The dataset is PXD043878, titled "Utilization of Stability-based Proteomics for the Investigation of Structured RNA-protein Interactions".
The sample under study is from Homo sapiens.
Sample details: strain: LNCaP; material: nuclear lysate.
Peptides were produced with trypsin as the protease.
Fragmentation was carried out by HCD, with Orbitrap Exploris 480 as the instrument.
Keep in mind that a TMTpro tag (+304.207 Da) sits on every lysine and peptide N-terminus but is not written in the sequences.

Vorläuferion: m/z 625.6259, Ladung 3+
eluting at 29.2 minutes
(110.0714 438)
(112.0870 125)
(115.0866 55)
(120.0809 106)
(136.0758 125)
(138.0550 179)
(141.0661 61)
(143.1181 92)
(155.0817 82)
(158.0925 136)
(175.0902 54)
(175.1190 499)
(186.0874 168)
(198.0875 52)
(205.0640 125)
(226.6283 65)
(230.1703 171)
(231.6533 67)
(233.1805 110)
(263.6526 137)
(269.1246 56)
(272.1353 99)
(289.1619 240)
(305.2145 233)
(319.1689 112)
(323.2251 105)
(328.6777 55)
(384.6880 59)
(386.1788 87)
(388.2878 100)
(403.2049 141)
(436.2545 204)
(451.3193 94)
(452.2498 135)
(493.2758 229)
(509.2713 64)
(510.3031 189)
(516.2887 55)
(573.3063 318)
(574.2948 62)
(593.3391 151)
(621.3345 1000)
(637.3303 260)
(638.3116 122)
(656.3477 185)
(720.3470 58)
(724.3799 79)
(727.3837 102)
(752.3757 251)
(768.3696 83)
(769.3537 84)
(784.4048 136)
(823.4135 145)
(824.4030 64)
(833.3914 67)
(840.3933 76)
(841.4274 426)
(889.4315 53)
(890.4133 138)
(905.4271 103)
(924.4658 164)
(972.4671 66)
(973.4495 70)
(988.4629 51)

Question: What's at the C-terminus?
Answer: R, arginine.

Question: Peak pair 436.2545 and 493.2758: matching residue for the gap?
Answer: Observed difference: 57.0213. Matching residue: glycine (G). Residue mass: 57.0215.

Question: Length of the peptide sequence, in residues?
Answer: Residue count: 15.

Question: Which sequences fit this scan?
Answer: MGQMAM(ox)GGAM(ox)GINNR - very likely; or M(ox)GQMAMGGAM(ox)GINNR - long shot
Same sequence; the site is what is uncertain.

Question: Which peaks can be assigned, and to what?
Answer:
- 112.0870: Imm-R-NH3
- 158.0925: y1-NH3
- 175.1190: y1
- 186.0874: GGA internal
- 272.1353: y2-NH3
- 289.1619: y2
- 305.2145: cleaved tag
- 386.1788: y3-NH3
- 403.2049: y3
- 436.2545: b1
- 493.2758: b2
- 516.2887: y4
- 573.3063: y5
- 593.3391: a3
- 621.3345: b3
- 656.3477: y6-CH4SO
- 720.3470: y6
- 724.3799: a4
- 727.3837: y7-CH4SO
- 752.3757: b4
- 784.4048: y8-CH4SO
- 823.4135: b5
- 841.4274: y9-CH4SO
- 905.4271: y9
- 988.4629: y10-CH4SO